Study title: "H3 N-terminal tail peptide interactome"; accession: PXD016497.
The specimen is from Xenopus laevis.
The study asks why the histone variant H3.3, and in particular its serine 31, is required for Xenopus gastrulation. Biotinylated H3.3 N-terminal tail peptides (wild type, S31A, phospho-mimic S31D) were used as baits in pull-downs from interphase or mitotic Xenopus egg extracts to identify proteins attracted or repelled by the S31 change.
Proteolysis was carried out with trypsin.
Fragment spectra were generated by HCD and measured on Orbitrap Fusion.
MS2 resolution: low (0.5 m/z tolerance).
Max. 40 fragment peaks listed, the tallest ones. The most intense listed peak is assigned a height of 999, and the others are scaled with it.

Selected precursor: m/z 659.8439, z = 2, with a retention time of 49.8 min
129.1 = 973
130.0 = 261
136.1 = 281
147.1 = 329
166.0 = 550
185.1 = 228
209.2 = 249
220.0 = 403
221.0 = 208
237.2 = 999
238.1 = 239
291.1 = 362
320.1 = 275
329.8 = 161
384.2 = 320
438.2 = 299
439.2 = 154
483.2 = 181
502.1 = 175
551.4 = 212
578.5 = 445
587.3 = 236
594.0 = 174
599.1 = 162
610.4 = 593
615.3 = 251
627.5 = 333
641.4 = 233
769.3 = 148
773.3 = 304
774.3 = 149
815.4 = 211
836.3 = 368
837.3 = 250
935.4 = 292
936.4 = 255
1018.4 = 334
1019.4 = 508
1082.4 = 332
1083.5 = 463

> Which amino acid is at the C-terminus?
Lysine, K.

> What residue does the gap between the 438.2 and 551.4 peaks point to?
Here the gap is 113.2, a match for leucine or isoleucine (L/I) with its residue mass of 113.1.

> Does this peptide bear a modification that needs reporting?
Yes - oxidation on M3.

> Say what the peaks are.
m/z 147.1: y1 +K
m/z 291.1: y3 +SG
m/z 438.2: y4 +F
m/z 551.4: y5 +I
m/z 836.3: y8 +GID
m/z 935.4: y9 +V
m/z 1082.4: y10 +M[+15.9949]
m/z 610.4: y11(2+) +H
m/z 237.2: b2 +VH
m/z 384.2: b3 +M[+15.9949]
m/z 483.2: b4 +V
m/z 129.1: y1-H2O
m/z 209.2: a2
m/z 837.3: y8 iso1

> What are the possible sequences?
VHM[+15.9949]VGIDIFSGK, probability 99%

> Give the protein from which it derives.
Eukaryotic translation initiation factor 5A-1 (eif5a.L, Q7ZXG3), residues 56 to 67.